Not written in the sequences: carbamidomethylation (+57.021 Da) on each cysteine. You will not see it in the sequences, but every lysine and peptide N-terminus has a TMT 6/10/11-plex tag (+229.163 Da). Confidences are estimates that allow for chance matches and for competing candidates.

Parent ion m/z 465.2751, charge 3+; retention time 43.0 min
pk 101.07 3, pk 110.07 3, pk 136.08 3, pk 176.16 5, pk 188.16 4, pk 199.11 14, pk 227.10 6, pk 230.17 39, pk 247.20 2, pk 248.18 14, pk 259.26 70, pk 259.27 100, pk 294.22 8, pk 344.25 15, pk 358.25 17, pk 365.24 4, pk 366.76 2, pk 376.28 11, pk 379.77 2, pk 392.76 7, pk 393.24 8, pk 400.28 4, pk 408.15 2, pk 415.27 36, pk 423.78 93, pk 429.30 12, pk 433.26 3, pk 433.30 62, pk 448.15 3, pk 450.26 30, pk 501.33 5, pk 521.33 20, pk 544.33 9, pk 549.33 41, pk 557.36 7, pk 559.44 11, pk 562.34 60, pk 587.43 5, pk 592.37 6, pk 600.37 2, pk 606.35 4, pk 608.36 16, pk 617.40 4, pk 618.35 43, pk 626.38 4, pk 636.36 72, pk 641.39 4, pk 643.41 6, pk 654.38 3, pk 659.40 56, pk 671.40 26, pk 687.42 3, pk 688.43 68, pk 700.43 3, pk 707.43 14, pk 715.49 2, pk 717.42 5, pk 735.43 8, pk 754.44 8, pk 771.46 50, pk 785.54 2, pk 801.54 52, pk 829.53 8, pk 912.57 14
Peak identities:
376.28 y1+ +K
433.30 y2+ +G
562.34 y3+ +E
659.40 y4+ +P
393.24 b1+ +Y
450.26 b2+ +G
549.33 b3+ +V
636.36 b4+ +S
735.43 b5+ +V
544.33 y3-H2O+
641.39 y4-H2O+
618.35 b4-H2O+
717.42 b5-H2O+
365.24 a1+
521.33 a3+
608.36 a4+
707.43 a5+
136.08 imm Y
230.17 cleaved tag
Sequences that fit:
1. YGVSVPEGK 99%
Modifications: only the fixed ones
Chemical formula: C58[13C]8H106N12[15N]2O18
Theoretical neutral mass: 1392.8019 Da
Precursor error: +1.2 ppm
Observed mass: 1392.803 Da

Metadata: Derived from Bacillus subtilis PY79. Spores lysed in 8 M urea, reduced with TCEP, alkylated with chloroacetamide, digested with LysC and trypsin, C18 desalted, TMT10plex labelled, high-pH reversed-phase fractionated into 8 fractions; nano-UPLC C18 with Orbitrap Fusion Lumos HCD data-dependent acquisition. Sample conditions: strain: PY79; material: mature spores; extract: high pH reversed-phase peptide fraction; fraction: 4. Proteins were subjected to digestion with trypsin.